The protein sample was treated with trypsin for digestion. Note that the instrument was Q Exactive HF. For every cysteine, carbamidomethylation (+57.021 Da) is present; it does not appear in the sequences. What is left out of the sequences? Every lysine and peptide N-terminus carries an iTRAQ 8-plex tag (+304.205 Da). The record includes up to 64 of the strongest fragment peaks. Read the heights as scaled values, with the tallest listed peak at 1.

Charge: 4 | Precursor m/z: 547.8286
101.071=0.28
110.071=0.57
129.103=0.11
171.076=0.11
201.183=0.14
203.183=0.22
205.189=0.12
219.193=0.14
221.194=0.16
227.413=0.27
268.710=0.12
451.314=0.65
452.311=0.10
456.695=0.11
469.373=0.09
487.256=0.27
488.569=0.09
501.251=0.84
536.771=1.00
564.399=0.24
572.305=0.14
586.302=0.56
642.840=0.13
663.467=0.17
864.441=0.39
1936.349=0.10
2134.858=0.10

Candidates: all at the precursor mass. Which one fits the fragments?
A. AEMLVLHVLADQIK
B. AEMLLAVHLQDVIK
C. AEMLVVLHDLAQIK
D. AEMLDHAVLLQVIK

Choice D (AEMLDHAVLLQVIK). The counts of b and y ions that match are 2 for A, 3 for B, 2 for C and 8 for D.

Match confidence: 0.99
Assignments: imm(Q) = 101.07 | imm(H) = 110.07 | y1 = 451.31 | b6²⁺ = 501.25 | b7²⁺ = 536.77 | y2 = 564.40 | b8²⁺ = 586.30 | b9²⁺ = 642.84 | y3 = 663.47 | b5 = 864.44